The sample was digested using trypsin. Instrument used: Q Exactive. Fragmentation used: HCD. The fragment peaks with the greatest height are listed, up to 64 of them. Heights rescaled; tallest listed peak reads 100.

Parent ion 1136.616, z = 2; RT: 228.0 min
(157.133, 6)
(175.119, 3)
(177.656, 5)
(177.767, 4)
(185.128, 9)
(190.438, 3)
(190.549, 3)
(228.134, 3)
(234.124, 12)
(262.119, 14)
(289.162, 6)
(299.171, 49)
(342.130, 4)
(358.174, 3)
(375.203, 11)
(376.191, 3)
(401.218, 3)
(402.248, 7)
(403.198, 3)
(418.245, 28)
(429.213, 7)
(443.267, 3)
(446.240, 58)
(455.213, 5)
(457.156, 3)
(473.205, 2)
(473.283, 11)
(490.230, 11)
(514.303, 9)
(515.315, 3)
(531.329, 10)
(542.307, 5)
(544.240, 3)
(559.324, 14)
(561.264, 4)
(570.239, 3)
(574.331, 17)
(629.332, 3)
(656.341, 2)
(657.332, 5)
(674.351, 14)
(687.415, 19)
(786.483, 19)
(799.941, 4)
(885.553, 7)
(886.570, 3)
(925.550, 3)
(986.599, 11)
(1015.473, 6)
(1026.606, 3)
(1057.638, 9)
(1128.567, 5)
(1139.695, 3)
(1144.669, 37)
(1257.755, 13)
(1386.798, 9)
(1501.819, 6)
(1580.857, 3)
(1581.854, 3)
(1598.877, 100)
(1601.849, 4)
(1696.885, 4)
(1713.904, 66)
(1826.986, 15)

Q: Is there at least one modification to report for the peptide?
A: None to report.

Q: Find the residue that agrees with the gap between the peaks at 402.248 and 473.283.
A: Gap 71.035: alanine (A), residue mass 71.037.

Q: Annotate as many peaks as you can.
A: a2 (157.133), y1 (175.119), b2 (185.128), internal-LN (228.134), internal-NF-28 (234.124), internal-NF (262.119), y2 (289.162), b3 (299.171), internal-PDE (342.130), internal-LNF (375.203), y3 (402.248), a4 (418.245), b4-17 (429.213), b4 (446.240), internal-PDEI (455.213), internal-DPDE (457.156), y4 (473.283), internal-NFID (490.230), a5 (531.329), b5 (559.324), y5 (574.331), b6-18 (656.341), b6 (674.351), y6 (687.415), y7 (786.483), y15(2+) (799.941), y8 (885.553), y9 (986.599), b9 (1015.473), y10 (1057.638), b10 (1128.567), y11 (1144.669), y12 (1257.755), y13 (1386.798), y14 (1501.819), y15-18 (1580.857), y15-17 (1581.854), y15 (1598.877), y16-17 (1696.885), y16 (1713.904), y17 (1826.986)

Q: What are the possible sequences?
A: ALNFIDPDEISATVVLTALNR
How sure: 99%
Other contenders: none

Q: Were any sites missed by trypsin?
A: Zero.

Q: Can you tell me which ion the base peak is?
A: mz=1598.877; ion=y15; description=the last 15 residues (PDEISATVVLTALNR), charge 1+

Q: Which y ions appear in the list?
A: y1, y2, y3, y4, y5, y6, y7, y8, y9, y10, y11, y12, y13, y14, y15, y16 and y17.